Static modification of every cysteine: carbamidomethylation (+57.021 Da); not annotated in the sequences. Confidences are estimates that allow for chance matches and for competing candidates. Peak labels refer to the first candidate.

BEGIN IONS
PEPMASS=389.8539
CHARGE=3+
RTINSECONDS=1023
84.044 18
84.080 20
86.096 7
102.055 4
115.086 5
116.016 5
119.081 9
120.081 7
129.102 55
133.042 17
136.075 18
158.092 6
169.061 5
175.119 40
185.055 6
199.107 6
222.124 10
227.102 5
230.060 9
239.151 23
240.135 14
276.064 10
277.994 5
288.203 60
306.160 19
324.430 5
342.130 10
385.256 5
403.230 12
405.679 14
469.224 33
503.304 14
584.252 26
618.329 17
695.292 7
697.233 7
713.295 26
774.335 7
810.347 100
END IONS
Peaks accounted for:
* 175.119 = y1
* 306.160 = y2
* 469.224 = y3
* 584.252 = y4
* 713.295 = y5
* 810.347 = y6
* 405.679 = y6^2
* 158.092 = y1-NH3
* 199.107 = int. PE-CO
* 227.102 = int. PE
* 342.130 = int. PED
* 84.044 = immonium E-H2O
* 84.080 = immonium K-NH3
* 102.055 = immonium E
* 136.075 = immonium Y
Top hit: TQKPEDYMR, 0.99
Modified residues: none | Formula: C49H78N14O17S | Calculated monoisotopic mass: 1166.5390 Da | Precursor mass error: +0.7 ppm | Protein match: Serine aminopeptidase S33 domain-containing protein (TGME49_286580, S8F5C0) | Species: Toxoplasma gondii | Observed mass: 1166.540 Da | Stretches of unproven order: T1-K3

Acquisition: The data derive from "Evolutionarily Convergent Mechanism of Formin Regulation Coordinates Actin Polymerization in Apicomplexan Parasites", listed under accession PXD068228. Sample: Toxoplasma gondii ME49. Sample details: strain: ME49; extract: in-gel tryptic digest. Digestion: trypsin. Spectra were acquired on Orbitrap Eclipse.